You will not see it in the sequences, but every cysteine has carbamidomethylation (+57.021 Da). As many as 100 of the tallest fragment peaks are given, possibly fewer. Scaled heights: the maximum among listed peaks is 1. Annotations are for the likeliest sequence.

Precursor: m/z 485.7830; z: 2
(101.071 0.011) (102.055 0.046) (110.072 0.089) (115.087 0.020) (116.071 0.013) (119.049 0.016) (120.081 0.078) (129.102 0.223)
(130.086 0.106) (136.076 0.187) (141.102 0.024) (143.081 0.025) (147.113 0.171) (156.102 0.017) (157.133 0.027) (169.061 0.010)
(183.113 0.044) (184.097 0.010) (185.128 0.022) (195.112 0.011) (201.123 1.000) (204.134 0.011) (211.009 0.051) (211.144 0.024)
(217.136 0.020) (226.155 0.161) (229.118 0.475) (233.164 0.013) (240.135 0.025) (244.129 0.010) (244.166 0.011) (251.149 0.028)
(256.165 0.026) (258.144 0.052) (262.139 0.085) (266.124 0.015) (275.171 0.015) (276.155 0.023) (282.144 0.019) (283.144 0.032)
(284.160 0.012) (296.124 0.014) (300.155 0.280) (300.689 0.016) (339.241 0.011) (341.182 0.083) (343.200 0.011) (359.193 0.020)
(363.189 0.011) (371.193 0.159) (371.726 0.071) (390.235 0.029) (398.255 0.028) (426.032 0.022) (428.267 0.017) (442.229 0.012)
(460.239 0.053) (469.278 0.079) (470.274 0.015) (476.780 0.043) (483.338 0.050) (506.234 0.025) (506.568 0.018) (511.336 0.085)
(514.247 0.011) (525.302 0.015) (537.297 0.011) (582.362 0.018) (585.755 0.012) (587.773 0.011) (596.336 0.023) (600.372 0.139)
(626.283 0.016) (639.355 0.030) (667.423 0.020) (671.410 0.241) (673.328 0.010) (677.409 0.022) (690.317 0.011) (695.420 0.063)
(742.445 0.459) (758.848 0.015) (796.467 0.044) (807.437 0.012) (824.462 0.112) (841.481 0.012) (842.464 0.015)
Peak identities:
115.087  int AA-CO
129.102  y(1)-H2O
130.086  y(1)-NH3
143.081  int AA
147.113  y(1)
157.133  int LA-CO
185.128  int LA
201.123  a(2)
211.144  int IP
226.155  int PK
229.118  b(2)
244.129  y(2)-H2O
256.165  int LAA
262.139  y(2)
282.144  b(3)-H2O
300.155  b(3)
300.689  y(5)^2
339.241  int IPK
341.182  int PKD
343.200  a(4)
371.193  b(4)
371.726  y(7)^2
390.235  y(3)
428.267  y(8)^2
469.278  y(4)-H2O
476.780  precursor-H2O^2
582.362  y(5)-H2O
600.372  y(5)
671.410  y(6)
742.445  y(7)
Sequence: DLAAIPKDK (0.99)
Mods: none; Mass error: +2.0 ppm; Backbone bonds with an ion: 7 of 8; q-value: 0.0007; Precursor neutral mass: 969.551 Da; Order not shown by the fragments: I5-P6

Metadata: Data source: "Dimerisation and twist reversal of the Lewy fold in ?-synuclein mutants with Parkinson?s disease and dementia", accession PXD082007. Sample: Homo sapiens. Recorded for this sample: material: brain; extract: sarkosyl-insoluble fraction; clinical group: Parkinson's disease; method: label-free LC-MS/MS, Q Exactive Plus. The peptides come from proteins digested with trypsin. Precursor fragmentation: HCD.